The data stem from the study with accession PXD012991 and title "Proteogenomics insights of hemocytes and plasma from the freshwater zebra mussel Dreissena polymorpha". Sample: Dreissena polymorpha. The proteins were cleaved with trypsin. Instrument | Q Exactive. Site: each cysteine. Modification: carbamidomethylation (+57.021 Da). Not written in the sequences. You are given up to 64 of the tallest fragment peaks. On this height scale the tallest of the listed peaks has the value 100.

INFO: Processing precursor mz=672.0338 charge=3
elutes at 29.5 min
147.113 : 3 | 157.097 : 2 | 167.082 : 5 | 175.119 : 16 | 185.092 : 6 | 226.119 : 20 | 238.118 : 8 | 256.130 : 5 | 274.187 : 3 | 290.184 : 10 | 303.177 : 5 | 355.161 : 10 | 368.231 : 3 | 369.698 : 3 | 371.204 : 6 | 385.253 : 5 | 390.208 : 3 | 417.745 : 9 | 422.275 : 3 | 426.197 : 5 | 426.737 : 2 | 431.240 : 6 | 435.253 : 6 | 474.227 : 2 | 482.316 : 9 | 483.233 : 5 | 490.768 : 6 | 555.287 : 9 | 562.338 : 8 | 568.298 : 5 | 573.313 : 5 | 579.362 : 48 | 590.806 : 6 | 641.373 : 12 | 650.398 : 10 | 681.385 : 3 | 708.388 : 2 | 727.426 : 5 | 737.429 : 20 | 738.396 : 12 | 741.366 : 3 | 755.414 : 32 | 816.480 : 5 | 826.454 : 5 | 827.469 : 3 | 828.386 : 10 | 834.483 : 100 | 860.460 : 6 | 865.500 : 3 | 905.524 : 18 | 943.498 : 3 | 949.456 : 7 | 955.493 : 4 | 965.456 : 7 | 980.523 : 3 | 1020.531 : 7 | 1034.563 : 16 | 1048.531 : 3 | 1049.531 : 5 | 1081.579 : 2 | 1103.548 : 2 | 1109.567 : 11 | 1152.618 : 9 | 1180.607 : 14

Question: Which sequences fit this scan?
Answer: RKNIENPQEAPSAPPPIR [confident, 99%]

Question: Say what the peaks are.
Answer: y1 at 175.12; y3 at 385.25; y5 at 579.36; y5^2+ at 290.18; y6 at 650.40; y7 at 737.43; y8 at 834.48; y8^2+ at 417.75; y9 at 905.52; y10 at 1034.56; b5 at 641.37; b6 at 755.41; b7^2+ at 426.74; b8 at 980.52; b8^2+ at 490.77; b9 at 1109.57; b9^2+ at 555.29; b10 at 1180.61; b10^2+ at 590.81; y3-NH3 at 368.23; y5-NH3 at 562.34; b6-NH3^2+ at 369.70; a9 at 1081.58; a10 at 1152.62; PS-CO internal at 157.10; PS-H2O internal at 167.08; PS internal at 185.09; PQ internal at 226.12; APS-H2O internal at 238.12; APS internal at 256.13; PQE internal at 355.16; PQEA internal at 426.20

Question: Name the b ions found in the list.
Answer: b5, b6, b7, b8, b9 and b10.

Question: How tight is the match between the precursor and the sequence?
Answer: The expected m/z is 672.0325, making the error +2.0 ppm.

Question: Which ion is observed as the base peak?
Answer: The ion y8 accounts for m/z 834.483: the last 8 residues (PSAPPPIR), charge 1+.